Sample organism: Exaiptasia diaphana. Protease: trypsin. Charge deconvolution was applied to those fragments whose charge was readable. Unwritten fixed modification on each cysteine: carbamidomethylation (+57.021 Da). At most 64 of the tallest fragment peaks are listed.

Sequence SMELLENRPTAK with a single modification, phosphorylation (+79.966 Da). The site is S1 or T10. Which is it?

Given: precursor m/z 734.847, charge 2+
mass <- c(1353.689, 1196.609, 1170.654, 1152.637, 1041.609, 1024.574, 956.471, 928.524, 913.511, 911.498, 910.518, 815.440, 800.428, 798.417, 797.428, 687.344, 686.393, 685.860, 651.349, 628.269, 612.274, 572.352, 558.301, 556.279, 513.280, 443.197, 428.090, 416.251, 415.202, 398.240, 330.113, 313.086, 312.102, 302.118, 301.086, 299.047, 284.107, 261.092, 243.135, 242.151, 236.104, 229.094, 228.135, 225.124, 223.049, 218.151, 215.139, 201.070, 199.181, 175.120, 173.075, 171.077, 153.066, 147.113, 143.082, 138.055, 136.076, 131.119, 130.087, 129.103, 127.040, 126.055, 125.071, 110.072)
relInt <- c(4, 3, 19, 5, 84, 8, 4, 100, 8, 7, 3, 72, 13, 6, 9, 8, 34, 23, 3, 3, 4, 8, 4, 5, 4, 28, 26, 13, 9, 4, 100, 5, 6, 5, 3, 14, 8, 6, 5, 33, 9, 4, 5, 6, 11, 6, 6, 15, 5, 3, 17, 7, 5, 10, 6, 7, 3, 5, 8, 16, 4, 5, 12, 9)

The evidence from y7+ at 815.440, y8+ at 928.524 and y9+ at 1041.609 fits S1 and not T10. S(ph)MELLENRPTAK, modified at S1.

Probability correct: 0.99
Peaks accounted for: 330.113 is b3-H3PO4+ | 928.524 is y8+ | 1041.609 is y9+ | 815.440 is y7+ | 686.393 is y6+ | 443.197 is b4-H3PO4+ | 428.090 is b3+ | 685.860 is precursor-H3PO4++ | 1170.654 is y10+ | 129.103 is y1-H2O+ | 201.070 is b2-H3PO4+ | 299.047 is b2+ | 416.251 is y4+ | 147.113 is y1+ | 797.428 is y7-H2O+ | 130.087 is y1-NH3+ | 572.352 is y5+ | 1024.574 is y9-NH3+ | 911.498 is y8-NH3+ | 798.417 is y7-NH3+ | 225.124 is internal-EL-H2O | 215.139 is internal-EL-CO | 261.092 is internal-ME | 218.151 is y2+ | 243.135 is internal-EL | 1152.637 is y10-H2O+ | 556.279 is b5-H3PO4+ | 513.280 is internal-LENR | 398.240 is y4-H2O+ | 910.518 is y8-H2O+ | 651.349 is y11++